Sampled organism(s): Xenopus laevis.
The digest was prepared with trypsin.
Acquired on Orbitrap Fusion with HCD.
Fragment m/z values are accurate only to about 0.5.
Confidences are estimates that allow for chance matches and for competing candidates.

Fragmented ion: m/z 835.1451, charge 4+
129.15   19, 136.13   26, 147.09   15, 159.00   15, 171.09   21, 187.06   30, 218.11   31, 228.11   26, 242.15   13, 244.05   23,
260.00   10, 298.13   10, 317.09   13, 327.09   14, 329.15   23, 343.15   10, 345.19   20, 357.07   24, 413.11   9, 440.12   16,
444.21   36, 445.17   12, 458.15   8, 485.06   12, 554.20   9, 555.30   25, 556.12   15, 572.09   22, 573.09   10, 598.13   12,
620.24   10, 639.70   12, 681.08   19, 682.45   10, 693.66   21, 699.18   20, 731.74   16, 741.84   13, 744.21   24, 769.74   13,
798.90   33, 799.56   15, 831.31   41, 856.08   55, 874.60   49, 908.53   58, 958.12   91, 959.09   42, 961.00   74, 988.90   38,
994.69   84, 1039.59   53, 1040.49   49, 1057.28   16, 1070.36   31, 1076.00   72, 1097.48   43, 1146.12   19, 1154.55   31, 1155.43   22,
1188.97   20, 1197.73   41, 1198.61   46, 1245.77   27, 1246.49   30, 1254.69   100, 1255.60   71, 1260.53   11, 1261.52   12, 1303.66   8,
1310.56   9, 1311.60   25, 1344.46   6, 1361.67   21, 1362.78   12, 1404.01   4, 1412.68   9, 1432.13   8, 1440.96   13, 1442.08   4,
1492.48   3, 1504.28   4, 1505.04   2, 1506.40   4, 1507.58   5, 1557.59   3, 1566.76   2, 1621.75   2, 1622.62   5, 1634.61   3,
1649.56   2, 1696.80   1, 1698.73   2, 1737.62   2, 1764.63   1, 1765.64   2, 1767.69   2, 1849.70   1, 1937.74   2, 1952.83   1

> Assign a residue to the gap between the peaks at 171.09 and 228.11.
Here the gap is 57.02, a match for glycine (G) with its residue mass of 57.02.

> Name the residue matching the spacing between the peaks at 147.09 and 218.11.
The residue mass of alanine (A) is 71.04, which matches the gap of 71.02.

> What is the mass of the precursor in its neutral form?
The value is 3336.551 Da, the product of (m/z − 1.00728) and 4.

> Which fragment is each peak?
147.09 -> y1, 218.11 -> y2, 444.21 -> y4, 572.09 -> y5, 744.21 -> y7, 856.08 -> y16²⁺, 620.24 -> y17³⁺, 958.12 -> y18²⁺, 1039.59 -> y19²⁺, 693.66 -> y19³⁺, 1097.48 -> y20²⁺, 769.74 -> y21³⁺, 1197.73 -> y22²⁺, 1254.69 -> y23²⁺, 1311.60 -> y24²⁺, 874.60 -> y24³⁺, 1361.67 -> y25²⁺, 908.53 -> y25³⁺, 1440.96 -> y27²⁺, 961.00 -> y27³⁺, 994.69 -> y28³⁺, 171.09 -> b2, 228.11 -> b3, 357.07 -> b4, 458.15 -> b5, 1260.53 -> b13, 129.15 -> y1-H2O, 554.20 -> y5-H2O, 555.30 -> y5-NH3, 1245.77 -> y23-H2O²⁺, 440.12 -> b5-H2O, 598.13 -> b7-H2O, 329.15 -> y3-H2O or a4, 798.90 -> y22³⁺ or y14²⁺, 136.13 -> Imm-Y, 445.17 -> y4+i, 573.09 -> y5+i

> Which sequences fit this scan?
- IGGETGTTINSNDYGFGGQKRPLDDGDQPEAK | 0.99

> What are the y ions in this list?
y1, y2, y4, y5, y7, y16, y17, y18, y19, y20, y21, y22, y23, y24, y25, y27 and y28.

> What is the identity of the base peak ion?
The identity of the m/z 1254.69 peak is y23²⁺: the last 23 residues (NSNDYGFGGQKRPLDDGDQPEAK), charge 2+.

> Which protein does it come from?
Far upstream element-binding protein 1 (fubp1.S, A0A8J0V8K7), residues 34 to 65 (shared; other genes: 1).